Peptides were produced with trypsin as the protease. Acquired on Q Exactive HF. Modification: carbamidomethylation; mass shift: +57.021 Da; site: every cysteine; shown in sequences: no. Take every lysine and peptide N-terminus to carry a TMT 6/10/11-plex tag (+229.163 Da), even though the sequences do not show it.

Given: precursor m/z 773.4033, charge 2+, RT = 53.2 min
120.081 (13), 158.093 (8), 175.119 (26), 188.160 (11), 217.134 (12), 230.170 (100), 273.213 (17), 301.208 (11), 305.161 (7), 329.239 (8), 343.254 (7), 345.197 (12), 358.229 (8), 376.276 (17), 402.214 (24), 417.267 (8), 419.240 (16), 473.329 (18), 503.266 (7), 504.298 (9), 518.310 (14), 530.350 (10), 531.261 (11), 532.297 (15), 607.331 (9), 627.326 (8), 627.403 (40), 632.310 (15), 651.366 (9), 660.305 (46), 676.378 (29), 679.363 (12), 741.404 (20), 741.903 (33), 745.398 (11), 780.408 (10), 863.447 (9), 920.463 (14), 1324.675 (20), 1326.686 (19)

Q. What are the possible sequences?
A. AGSSFTM(ox)TVPFR
Assignment confidence: high, 99%

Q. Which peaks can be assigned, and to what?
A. 230.170 = tag ion, 741.903 = precursor-CH4SO++ isotope, 175.119 = y1+, 402.214 = y3-NH3+, 741.404 = precursor-CH4SO++, 273.213 = a1+, 419.240 = y3+, 532.297 = b4+, 518.310 = y4+, 120.081 = Imm-F, 679.363 = b5+, 301.208 = b1+, 780.408 = b6+, 504.298 = a4+, 863.447 = b7-CH4SO+, 651.366 = a5+, 158.093 = y1-NH3+, 358.229 = b2+, 417.267 = a3+, 305.161 = y2-NH3+

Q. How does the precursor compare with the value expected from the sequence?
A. That is an error of +3.9 ppm, since the calculated m/z is 773.4003.

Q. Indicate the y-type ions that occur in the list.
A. y1, y3 and y4.

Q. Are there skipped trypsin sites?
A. It has none.

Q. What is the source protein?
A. Titin (Ttn, A2ASS6), residues 27989 to 28000.